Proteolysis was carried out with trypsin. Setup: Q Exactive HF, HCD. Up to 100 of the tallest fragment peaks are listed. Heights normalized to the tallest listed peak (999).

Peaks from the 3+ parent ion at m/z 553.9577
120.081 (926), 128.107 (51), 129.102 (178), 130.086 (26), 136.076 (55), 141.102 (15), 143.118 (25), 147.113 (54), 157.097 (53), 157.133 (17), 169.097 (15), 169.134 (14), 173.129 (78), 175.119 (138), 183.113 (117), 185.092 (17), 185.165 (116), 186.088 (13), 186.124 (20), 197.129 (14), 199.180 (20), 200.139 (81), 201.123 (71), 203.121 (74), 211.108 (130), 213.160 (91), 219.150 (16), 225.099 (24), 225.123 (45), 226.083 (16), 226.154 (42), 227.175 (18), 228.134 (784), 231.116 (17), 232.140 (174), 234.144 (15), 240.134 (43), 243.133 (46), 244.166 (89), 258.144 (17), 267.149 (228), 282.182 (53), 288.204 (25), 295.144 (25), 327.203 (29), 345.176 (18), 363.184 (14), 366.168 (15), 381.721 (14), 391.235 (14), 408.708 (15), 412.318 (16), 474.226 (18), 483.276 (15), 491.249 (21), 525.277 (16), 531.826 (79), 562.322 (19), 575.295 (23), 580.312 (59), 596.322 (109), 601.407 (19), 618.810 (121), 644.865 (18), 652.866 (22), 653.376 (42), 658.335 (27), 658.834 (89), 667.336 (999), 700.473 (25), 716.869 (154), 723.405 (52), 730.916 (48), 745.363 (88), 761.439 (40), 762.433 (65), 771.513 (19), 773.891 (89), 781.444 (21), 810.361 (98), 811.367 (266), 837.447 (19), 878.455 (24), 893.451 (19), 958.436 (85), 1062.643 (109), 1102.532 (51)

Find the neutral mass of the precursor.
(m/z − 1.00728) × 3 = 1658.851 Da.

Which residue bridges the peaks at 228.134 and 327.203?
Subtraction gives 99.069, which matches the residue mass of valine (V) (99.068).

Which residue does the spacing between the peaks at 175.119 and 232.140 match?
The gap comes to 57.021. The residue that fits is glycine (G), residue mass 57.021.

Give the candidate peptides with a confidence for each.
LNVPSTFRPTWEGR [99%]

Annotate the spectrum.
175.119: y1 | 232.140: y2 | 745.363: y6 | 575.295: y9++ | 618.810: y10++ | 667.336: y11++ | 716.869: y12++ | 773.891: y13++ | 228.134: b2 | 327.203: b3 | 658.335: y11-H2O++ | 211.108: b2-NH3 | 200.139: a2 | 157.097: internal PS-CO | 169.134: internal VP-CO | 185.092: internal PS | 197.129: internal VP | 120.081: immonium F
Probably mixed in: VTGVQNPGHAVSILLR, charge 3, m/z 554.32; its peaks: 201.123: b2 | 258.144: b3 | 288.204: y2 | 601.407: y5 | 700.473: y6 | 771.513: y7 | 1062.643: y10